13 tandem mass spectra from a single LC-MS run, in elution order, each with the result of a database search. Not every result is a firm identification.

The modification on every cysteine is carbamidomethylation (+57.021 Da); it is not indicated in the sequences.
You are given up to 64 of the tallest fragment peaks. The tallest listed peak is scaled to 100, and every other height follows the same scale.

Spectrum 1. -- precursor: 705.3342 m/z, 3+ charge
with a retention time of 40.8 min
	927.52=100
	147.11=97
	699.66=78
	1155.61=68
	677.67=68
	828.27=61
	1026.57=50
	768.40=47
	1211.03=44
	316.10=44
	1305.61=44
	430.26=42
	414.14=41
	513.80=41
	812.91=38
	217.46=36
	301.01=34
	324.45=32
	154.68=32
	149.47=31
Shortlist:
* QGM[+15.9949]MDEHIEVGHRFPSVK via the M+1 peak (prob. 0.60)
* QGMM[+15.9949]DEHIEVGHRFPSVK via the M+1 peak (prob. 0.30)
Identified fragments (first sequence): 147.11 -> y1 | 316.10 -> b3-NH3 | 414.14 -> b7-H2O++ | 430.26 -> y4 | 513.80 -> y9++ | 828.27 -> b7-NH3 | 927.52 -> y8 | 1026.57 -> y9 | 1155.61 -> y10

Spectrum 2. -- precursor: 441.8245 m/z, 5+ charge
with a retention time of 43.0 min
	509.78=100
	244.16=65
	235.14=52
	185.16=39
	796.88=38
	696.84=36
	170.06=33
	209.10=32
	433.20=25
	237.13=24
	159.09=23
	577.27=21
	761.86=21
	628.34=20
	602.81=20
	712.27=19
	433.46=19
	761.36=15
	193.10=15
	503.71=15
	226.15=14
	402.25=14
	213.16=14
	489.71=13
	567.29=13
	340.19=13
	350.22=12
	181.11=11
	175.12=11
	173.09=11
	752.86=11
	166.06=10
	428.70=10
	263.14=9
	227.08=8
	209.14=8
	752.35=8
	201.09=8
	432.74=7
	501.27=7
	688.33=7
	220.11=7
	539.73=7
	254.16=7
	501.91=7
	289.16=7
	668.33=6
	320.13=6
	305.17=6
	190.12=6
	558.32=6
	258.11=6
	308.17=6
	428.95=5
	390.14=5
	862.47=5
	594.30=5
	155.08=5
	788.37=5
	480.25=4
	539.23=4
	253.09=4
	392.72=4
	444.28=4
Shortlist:
* YVIVHAEGMADHPRPELGGR via the M+1 peak (prob. 0.99)
Modifications: none; Elemental formula: C96H150N30O28S; Matched intensity: 65%; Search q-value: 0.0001
Identified fragments: 173.09 -> int(AE-CO) | 175.12 -> y1 | 181.11 -> int(HA-CO) | 185.16 -> int(VI-CO) | 201.09 -> int(AE) | 209.10 -> int(HA) | 209.14 -> int(VH-CO) | 213.16 -> int(VI) | 235.14 -> a2 | 237.13 -> int(VH) | 253.09 -> int(DH) | 254.16 -> int(PR) | 258.11 -> int(AEG) | 263.14 -> b2 | 289.16 -> y3 | 308.17 -> int(VHA) | 340.19 -> y9+++ | 350.22 -> int(IVH) | 392.72 -> y7++ | 402.25 -> y4 | 432.74 -> y8-NH3++ | 480.25 -> int(PRPE) | 501.27 -> y9-NH3++ | 509.78 -> y9++ | 567.29 -> y10++ | 577.27 -> y16+++ | 594.30 -> y11-NH3++ | 602.81 -> y11++ | 628.34 -> y6 | 668.33 -> y12++ | 688.33 -> y13-NH3++ | 696.84 -> y13++ | 752.35 -> y14-H2O++ | 752.86 -> y14-H2O++ 13C | 761.36 -> y14++ | 761.86 -> y14++ 13C | 788.37 -> y15-NH3++ | 796.88 -> y15++

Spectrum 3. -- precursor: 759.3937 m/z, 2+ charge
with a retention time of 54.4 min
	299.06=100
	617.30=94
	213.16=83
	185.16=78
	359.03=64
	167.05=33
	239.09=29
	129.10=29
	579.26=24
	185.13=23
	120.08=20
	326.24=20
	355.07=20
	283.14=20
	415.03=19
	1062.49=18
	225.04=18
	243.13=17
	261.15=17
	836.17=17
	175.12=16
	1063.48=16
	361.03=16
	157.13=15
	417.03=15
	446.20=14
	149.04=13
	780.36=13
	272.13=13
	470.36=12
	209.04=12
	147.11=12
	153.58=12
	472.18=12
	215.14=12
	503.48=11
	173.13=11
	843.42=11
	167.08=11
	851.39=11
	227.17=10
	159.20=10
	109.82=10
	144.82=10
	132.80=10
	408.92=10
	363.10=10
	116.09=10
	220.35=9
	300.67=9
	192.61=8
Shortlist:
* VILEPNAYPGMANK via the M+1 peak (prob. 0.99)
Modifications: none; Elemental formula: C68H109N17O20S; Matched intensity: 37%; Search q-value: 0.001
Identified fragments: 129.10 -> y1-H2O | 147.11 -> y1 | 185.16 -> a2 | 213.16 -> b2 | 261.15 -> y2 | 283.14 -> int(PNA) | 326.24 -> b3 | 446.20 -> y4-NH3 | 617.30 -> y6 | 780.36 -> y7 | 851.39 -> y8 | 1062.49 -> y10

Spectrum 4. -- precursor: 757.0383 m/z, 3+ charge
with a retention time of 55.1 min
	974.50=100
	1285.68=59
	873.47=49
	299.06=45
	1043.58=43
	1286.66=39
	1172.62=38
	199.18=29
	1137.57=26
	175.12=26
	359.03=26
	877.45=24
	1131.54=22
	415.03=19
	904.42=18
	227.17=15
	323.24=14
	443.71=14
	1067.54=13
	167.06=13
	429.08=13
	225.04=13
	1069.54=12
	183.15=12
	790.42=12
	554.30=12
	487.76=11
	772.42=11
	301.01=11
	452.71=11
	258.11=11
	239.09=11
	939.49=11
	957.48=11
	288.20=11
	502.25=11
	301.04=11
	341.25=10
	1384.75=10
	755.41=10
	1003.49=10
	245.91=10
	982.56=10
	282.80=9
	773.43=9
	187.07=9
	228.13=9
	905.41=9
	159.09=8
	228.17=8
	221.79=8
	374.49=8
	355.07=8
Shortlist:
* ADAIRETM[+15.9949]VQYPSGQVMTVR via the M+1 peak (prob. 0.90)
Modifications: oxidation on M8; Elemental formula: C95H158N28O32S2; Matched intensity: 35%; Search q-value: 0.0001
Identified fragments: 175.12 -> y1 | 187.07 -> b2 | 258.11 -> b3 | 443.71 -> b8-H2O++ | 452.71 -> b8++ | 487.76 -> y9++ | 502.25 -> b9++ | 772.42 -> y7-H2O | 790.42 -> y7 | 877.45 -> y8 | 904.42 -> b8 | 957.48 -> y9-NH3 | 974.50 -> y9 | 1003.49 -> b9 | 1067.54 -> b10-CH4SO | 1131.54 -> b10 | 1137.57 -> y10

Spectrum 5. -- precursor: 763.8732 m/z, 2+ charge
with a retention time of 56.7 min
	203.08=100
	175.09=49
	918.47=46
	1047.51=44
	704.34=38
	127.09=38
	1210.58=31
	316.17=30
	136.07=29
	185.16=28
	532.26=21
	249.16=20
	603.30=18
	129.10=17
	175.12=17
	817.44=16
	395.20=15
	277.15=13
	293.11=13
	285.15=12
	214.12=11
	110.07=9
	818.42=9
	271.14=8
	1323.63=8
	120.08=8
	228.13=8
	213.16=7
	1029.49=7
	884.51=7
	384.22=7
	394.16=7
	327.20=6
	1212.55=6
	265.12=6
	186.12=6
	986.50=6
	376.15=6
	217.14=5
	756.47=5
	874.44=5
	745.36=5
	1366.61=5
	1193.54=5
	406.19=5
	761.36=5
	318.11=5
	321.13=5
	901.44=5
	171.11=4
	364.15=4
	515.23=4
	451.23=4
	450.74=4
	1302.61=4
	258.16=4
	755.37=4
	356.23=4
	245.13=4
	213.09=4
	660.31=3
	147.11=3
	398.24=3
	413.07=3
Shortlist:
* AMLYETLTAHGYR via the M+1 peak (prob. 0.99)
Modifications: none; Elemental formula: C68H104N18O20S; Matched intensity: 64%; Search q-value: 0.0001
Identified fragments: 110.07 -> immonium H | 136.07 -> immonium Y | 175.09 -> a2 | 175.12 -> y1 | 203.08 -> b2 | 217.14 -> int(ML-CO) | 245.13 -> int(ML) | 249.16 -> int(LY-CO) | 265.12 -> int(YE-CO) | 277.15 -> int(LY) | 293.11 -> int(YE) | 316.17 -> b3 | 376.15 -> int(YET-H2O) | 394.16 -> int(YET) | 395.20 -> y3 | 406.19 -> int(LYE) | 450.74 -> y8-H2O++ | 451.23 -> y8-H2O++ 13C | 515.23 -> y4-NH3 | 532.26 -> y4 | 603.30 -> y5 | 704.34 -> y6 | 918.47 -> y8 | 1047.51 -> y9 | 1210.58 -> y10

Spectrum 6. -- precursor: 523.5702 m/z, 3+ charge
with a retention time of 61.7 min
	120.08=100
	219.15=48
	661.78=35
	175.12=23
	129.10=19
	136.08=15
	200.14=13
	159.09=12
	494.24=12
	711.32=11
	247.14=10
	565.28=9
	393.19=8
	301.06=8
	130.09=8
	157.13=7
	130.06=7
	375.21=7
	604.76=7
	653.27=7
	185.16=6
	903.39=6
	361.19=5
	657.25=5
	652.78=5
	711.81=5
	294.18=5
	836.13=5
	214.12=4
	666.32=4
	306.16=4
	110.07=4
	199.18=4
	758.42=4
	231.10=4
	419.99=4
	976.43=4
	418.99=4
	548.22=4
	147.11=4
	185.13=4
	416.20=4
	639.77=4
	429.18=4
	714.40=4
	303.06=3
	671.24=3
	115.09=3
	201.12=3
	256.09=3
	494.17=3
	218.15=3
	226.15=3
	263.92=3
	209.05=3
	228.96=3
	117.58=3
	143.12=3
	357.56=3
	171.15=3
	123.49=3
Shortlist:
* FVNIYEDTATSMR with a sodium ion in place of a proton (+21.982 Da) (unlocalised) (prob. 0.90)
Identified fragments: 120.08 -> immonium F | 136.08 -> immonium Y | 175.12 -> y1 | 214.12 -> int(VN) | 219.15 -> a2 | 247.14 -> b2 | 306.16 -> y2 | 361.19 -> b3 | 393.19 -> y3 | 494.24 -> y4 | 548.22 -> y9++ | 565.28 -> y5 | 604.76 -> y10++ | 652.78 -> y11-H2O++ | 653.27 -> y11-NH3++ | 661.78 -> y11++ | 666.32 -> y6 | 711.32 -> y12++ | 903.39 -> b7

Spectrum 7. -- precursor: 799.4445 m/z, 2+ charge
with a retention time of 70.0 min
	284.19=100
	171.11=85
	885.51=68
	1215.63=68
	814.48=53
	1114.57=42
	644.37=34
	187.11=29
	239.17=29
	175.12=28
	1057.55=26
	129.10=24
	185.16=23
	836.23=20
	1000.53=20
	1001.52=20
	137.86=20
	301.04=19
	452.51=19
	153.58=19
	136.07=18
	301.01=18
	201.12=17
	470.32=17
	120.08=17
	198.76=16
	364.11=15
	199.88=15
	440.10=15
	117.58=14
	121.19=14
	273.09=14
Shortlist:
* VALVTGGN[+0.9840]AGIGEAIVR (prob. 0.99)
Modifications: deamidation on N8; Elemental formula: C69H120N20O23; Matched intensity: 58%; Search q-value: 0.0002
Identified fragments: 171.11 -> b2 | 175.12 -> y1 | 201.12 -> int(VT) | 284.19 -> b3 | 644.37 -> y6 | 814.48 -> y8 | 885.51 -> y9 | 1000.53 -> y10 | 1057.55 -> y11 | 1114.57 -> y12 | 1215.63 -> y13

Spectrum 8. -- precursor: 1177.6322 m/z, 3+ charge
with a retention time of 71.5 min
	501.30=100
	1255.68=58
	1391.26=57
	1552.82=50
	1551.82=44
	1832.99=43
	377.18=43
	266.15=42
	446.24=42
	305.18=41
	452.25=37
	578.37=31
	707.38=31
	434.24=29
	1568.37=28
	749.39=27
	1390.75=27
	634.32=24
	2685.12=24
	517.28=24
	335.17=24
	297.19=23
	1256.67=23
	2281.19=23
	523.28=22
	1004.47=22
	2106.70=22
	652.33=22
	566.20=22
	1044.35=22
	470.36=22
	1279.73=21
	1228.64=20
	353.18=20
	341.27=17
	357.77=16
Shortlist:
* EPAPPASVPSAPAVEPAKPLAPAQPSAGVTLEPVTGK via the M+2 peak (prob. 0.60)
* something unlisted (prob. 0.40)
Identified fragments: 266.15 -> int(PAP) | 297.19 -> int(PAK) | 305.18 -> y3 | 377.18 -> b4-H2O | 452.25 -> int(PPASV) | 501.30 -> y5 | 523.28 -> int(PSAPAV) | 578.37 -> int(PAKPLA) | 749.39 -> b8 | 1255.68 -> y13 | 1256.67 -> b27-NH3++ | 1390.75 -> y29++ | 1391.26 -> y29++ 13C | 1551.82 -> y16 | 1552.82 -> y16 13C | 1832.99 -> y19

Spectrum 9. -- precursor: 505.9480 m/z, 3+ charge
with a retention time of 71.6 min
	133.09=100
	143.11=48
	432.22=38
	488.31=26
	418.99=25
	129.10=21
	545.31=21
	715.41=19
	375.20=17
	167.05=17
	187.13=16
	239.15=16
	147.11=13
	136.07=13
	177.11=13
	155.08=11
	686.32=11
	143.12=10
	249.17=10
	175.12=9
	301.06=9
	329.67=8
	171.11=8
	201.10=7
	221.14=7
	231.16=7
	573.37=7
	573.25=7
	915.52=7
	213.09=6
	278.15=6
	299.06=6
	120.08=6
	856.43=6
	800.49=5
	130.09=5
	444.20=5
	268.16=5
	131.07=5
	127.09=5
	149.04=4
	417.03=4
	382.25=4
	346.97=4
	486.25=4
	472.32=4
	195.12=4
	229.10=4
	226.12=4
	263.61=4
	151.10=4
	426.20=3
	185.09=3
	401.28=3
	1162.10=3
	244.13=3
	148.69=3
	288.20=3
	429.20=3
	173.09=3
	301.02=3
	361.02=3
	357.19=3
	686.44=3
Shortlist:
* AEKDELLGILGPMK via the M+2 peak (prob. 0.99)
Modifications: none; Elemental formula: C67H116N16O21S; Matched intensity: 29%; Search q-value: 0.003
Identified fragments: 129.10 -> y1-H2O | 130.09 -> y1-NH3 | 131.07 -> y2-NH3++ | 147.11 -> y1 | 173.09 -> a2 | 268.16 -> int(LGP) | 278.15 -> y2 | 357.19 -> y3-H2O | 375.20 -> y3 | 426.20 -> b4-H2O | 432.22 -> y4 | 444.20 -> b4 | 486.25 -> int(KDEL) | 545.31 -> y5 | 573.25 -> b5 | 686.32 -> b6 | 715.41 -> y7 | 856.43 -> b8

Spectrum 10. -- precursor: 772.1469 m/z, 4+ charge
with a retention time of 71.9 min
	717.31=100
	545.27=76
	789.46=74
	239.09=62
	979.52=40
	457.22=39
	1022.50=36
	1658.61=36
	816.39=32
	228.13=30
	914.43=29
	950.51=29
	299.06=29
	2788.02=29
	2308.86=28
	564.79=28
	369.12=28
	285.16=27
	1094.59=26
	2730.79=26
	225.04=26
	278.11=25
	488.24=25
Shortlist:
* GLADWVDKKDPPLRPLDPASPVGDGPESR via the M+1 peak (prob. 0.60)
* something unlisted (prob. 0.40)
Identified fragments: 457.22 -> y9++ | 488.24 -> y4 | 545.27 -> y5 | 564.79 -> b10++ | 717.31 -> y7 | 816.39 -> y8 | 950.51 -> b17-NH3++

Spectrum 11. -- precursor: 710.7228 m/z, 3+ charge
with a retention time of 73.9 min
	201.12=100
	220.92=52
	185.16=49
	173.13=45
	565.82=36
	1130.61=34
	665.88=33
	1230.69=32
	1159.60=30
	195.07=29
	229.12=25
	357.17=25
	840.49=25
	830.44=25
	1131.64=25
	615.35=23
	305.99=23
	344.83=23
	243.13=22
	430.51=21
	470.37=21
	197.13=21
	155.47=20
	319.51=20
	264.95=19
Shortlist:
* VEQLETVTVGQIERPFGVK via the M+1 peak (prob. 0.90)
Modifications: none; Elemental formula: C95H157N25O30; Matched intensity: 39%; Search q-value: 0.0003
Identified fragments: 201.12 -> a2 | 229.12 -> b2 | 357.17 -> b3 | 565.82 -> y10++ | 615.35 -> y11++ | 665.88 -> y12++ | 830.44 -> y15++ | 1130.61 -> y10

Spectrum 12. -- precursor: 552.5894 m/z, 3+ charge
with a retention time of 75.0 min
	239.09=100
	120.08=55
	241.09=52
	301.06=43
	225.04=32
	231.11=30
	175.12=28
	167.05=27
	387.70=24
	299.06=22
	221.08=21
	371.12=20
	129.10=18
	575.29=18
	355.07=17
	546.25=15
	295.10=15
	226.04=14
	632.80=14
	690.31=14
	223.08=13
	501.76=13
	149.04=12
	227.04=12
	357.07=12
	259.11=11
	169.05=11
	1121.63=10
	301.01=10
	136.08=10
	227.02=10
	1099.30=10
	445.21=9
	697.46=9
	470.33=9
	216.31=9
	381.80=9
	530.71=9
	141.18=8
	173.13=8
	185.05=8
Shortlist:
* QFDDFLDQEWRR via the M+1 peak (prob. 0.99)
Modifications: none; Elemental formula: C74H103N21O23; Matched intensity: 25%; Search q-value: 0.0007
Identified fragments: 120.08 -> immonium F | 175.12 -> y1 | 259.11 -> b2-NH3 | 387.70 -> y5++ | 445.21 -> y6++ | 501.76 -> y7++ | 546.25 -> prec-H2O+++ | 575.29 -> y8++ | 632.80 -> y9++ | 690.31 -> y10++

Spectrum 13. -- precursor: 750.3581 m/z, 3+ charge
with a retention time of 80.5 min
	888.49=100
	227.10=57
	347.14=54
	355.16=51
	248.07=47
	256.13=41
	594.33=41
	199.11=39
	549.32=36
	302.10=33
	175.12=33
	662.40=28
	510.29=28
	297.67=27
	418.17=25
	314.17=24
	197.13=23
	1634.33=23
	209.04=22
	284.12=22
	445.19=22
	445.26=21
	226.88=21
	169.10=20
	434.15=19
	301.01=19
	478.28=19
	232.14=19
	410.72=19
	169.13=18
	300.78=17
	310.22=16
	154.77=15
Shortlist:
* SCVAPEQFPADGTPEIAFVGR via the M+1 peak (prob. 0.90)
Modifications: only the fixed ones; Elemental formula: C99H150N26O32S; Matched intensity: 50%; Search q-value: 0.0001
Identified fragments: 175.12 -> y1 | 232.14 -> y2 | 248.07 -> b2 | 256.13 -> int(GTP) | 284.12 -> int(PAD) | 314.17 -> int(EIA) | 347.14 -> b3 | 355.16 -> int(PEQ) | 418.17 -> b4 | 478.28 -> y4 | 549.32 -> y5 | 662.40 -> y6 | 888.49 -> y8

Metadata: The specimen is from Nitrospira moscoviensis. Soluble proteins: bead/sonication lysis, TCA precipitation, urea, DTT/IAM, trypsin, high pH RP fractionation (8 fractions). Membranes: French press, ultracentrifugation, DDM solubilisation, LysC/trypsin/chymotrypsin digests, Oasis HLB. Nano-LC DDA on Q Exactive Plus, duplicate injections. The sample: run type: fraction series; strain: M-1; genome: NZ_CP011801.1; material: cells; medium: NOB mineral salts medium with nitrite; setting: membrane bioreactor, steady state; extract: soluble protein fraction, high pH reversed-phase fractionated; fraction: high pH fraction 5. The protease used was trypsin.